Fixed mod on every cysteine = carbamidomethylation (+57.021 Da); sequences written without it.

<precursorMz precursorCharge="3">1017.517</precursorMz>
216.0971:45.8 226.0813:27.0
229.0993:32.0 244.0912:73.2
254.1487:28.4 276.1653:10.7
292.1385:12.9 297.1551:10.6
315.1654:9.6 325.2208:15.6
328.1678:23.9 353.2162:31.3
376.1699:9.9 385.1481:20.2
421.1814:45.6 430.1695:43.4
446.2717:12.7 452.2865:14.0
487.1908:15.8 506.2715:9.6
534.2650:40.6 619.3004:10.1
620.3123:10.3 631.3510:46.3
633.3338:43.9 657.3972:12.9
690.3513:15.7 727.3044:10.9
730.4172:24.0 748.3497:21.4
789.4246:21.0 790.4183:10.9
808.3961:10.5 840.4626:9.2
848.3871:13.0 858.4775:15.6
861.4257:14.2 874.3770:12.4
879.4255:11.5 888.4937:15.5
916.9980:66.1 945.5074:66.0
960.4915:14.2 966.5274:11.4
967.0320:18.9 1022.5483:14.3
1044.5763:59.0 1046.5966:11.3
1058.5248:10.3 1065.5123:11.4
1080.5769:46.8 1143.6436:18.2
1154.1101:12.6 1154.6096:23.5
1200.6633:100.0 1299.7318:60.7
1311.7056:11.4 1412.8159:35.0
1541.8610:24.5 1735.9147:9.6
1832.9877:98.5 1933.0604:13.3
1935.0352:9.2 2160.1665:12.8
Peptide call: NEWGGSLFPMVPGHEIVGVVSQVGQAVTR
Confidence in the match: almost certain, 99%
Modified residues: none | Chemical formula: C136H212N38O40S | Calculated mass: 3049.5444 Da | Intensity explained: 78% | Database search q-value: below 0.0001 | Protein's organism: Nitrospira moscoviensis | Observed mass: 3049.529 Da | Stretches of unproven order: N1-E2, G5-L7, P9-M10, P12-H14, G24-Q25, A26-V27, T28-R29
Explained peaks: 276.1653: y2, 446.2717: y4, 631.3510: y6, 730.4172: y7, 858.4775: y8, 945.5074: y9, 1044.5763: y10, 1143.6436: y11, 1200.6633: y12, 1299.7318: y13, 1412.8159: y14, 1541.8610: y15, 1832.9877: y18, 916.9980: y18^2, 966.5274: y19^2, 2160.1665: y21, 1080.5769: y21^2, 1154.1101: y22^2, 244.0912: b2, 430.1695: b3, 487.1908: b4, 840.4626: y8-18, 226.0813: b2-18, 727.3044: b7-17, 874.3770: b8-17, 216.0971: a2, 229.0993: int(PM), 254.1487: int(VPG), 292.1385: int(PGH), 297.1551: int(VSQ-18), 315.1654: int(VSQ), 328.1678: int(PMV), 376.1699: int(FPM), 421.1814: int(PGHE), 534.2650: int(PGHEI), 619.3004: int(PMVPGH), 633.3338: int(PGHEIV), 967.0320: y19^2 isotope, 1154.6096: y22^2 isotope

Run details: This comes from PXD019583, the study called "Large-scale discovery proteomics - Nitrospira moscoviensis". Species of origin: Nitrospira moscoviensis. Deep discovery proteomics of the nitrite-oxidizing bacterium Nitrospira moscoviensis grown on nitrite in a membrane bioreactor, to confirm expression of a genome-scale metabolic model. A soluble/whole-cell protein digest was split into 8 high pH reversed-phase fractions, and a membrane protein fraction was digested with five protease schemes; each was injected in duplicate. Experimental condition: run type: fraction series; strain: M-1; genome: NZ_CP011801.1; material: cells; medium: NOB mineral salts medium with nitrite; setting: membrane bioreactor, steady state; extract: soluble protein fraction, high pH reversed-phase fractionated; fraction: high pH fraction 8. Digestion enzyme: trypsin. Mass spectrometer used: Q Exactive.